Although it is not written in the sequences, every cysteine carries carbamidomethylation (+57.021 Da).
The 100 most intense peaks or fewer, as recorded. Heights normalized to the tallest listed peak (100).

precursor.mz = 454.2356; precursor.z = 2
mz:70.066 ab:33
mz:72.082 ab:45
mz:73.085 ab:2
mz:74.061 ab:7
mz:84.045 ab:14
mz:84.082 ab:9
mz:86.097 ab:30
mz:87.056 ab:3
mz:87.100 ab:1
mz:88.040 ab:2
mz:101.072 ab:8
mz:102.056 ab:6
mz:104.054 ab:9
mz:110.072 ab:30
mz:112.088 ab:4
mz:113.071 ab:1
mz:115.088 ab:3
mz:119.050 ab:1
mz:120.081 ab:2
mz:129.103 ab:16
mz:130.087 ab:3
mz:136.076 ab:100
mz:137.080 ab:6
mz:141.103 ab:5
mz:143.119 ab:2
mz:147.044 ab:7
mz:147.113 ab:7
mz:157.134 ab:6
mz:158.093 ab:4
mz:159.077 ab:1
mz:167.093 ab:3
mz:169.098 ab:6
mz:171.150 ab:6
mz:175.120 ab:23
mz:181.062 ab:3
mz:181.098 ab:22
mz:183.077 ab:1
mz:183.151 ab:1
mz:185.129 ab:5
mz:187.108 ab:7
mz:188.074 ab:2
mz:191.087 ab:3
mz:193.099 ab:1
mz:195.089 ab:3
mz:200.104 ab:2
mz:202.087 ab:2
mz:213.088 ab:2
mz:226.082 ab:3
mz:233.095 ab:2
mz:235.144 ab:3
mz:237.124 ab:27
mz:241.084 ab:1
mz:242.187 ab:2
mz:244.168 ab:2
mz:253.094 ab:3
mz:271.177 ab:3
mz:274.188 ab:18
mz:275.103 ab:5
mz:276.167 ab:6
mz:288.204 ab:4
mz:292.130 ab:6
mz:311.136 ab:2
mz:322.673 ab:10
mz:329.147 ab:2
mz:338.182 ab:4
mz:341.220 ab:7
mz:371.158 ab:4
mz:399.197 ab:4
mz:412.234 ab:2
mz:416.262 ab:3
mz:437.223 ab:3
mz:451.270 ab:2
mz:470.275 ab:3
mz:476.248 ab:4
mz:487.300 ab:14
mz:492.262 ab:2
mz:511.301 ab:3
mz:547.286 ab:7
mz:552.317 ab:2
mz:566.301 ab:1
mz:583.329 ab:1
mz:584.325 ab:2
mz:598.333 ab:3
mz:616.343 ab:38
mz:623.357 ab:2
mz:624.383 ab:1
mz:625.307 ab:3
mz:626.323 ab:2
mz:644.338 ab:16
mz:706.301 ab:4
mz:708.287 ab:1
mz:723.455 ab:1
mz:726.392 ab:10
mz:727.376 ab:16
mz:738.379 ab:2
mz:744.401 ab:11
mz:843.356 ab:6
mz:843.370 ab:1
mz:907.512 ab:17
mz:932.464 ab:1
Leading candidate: YQEAQIR
Match confidence: very high
Bond coverage: 6 of 6; Protein: Acyl-CoA thioester hydrolase (SRIMR7_24980, A0ABY3Z7C2); Protein positions: 152-158; Organism: Streptomyces rimosus; Residues the ladder does not order: none
Matched peaks: 136.08 Y immonium, 616.34 y5, 86.10 L/I immonium, 175.12 y1, 727.38 y6-NH3, 487.30 y4, 84.05 E-H2O immonium, 744.40 y6, 726.39 y6-H2O, 101.07 Q immonium, 137.08 Y immonium M+1, 102.06 E immonium, 292.13 b2, 275.10 b2-NH3, 158.09 y1-NH3, 288.20 y2, 112.09 R-NH3 immonium, 598.33 y5-H2O, 470.28 y4-NH3, 271.18 y2-NH3, 416.26 y3, 329.15 int(QEA), 311.14 int(QEA-H2O), 87.10 L/I immonium M+1

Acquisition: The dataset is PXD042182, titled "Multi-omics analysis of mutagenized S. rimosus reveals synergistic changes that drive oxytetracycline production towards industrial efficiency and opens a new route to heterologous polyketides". The specimen is from Streptomyces rimosus subsp. rimosus. Sample conditions: material: cells. Proteins were subjected to digestion with trypsin. Analysis was carried out on Q Exactive HF. Processing: isotope clusters collapsed and converted to charge 1; other peaks left as measured.